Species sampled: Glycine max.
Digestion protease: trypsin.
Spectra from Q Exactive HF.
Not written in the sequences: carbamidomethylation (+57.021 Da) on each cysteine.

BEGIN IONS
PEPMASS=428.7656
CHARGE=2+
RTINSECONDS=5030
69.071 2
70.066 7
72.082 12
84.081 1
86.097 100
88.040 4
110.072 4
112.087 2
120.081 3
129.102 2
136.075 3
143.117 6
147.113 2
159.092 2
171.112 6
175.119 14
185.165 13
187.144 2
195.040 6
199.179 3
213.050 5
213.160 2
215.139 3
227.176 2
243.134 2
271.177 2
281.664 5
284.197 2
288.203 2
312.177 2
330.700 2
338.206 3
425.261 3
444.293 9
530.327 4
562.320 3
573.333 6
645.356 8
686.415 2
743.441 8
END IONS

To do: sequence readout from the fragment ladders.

A neutral mass of 855.517 Da follows from the precursor at m/z 428.7656 with charge 2+.

y ladder as read from the C-terminus, with water plus a proton (19.018) as the base:
y1 175.119: +156.101 = R
y2 288.203: +113.084 = L/I
y? 444.293: +156.090 = a gap that could be R, or G + V
y? 573.333: +129.040 = E
y? 686.415: +113.082 = L/I
y? 743.441: +57.026 = G
Remaining mass between the last y ion and MH+: 113.08 = L/I

b series, N-terminal residue first, counted from a proton (1.007):
b2 171.112: +170.105 = a gap that could be A + V, or G + L/I
b3 284.197: +113.085 = L/I

Partial sequence: LGLE{156.090}LR. Mass does not tell L from I, so L stands for either.

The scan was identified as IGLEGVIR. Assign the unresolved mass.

156.090: GV, 156.090 by calculation
Whole peptide: calculated 855.518 Da, measured 855.517.

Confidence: 99%
Ions assigned: 72.082 (immonium V), 86.097 (immonium L/I), 112.087 (immonium R-NH3), 143.117 (a2), 171.112 (b2), 175.119 (y1), 185.165 (int VI-CO), 213.160 (int VI), 215.139 (int LE-CO), 243.134 (int LE), 271.177 (y2-NH3), 284.197 (b3), 288.203 (y2), 444.293 (y4), 573.333 (y5), 686.415 (y6), 743.441 (y7)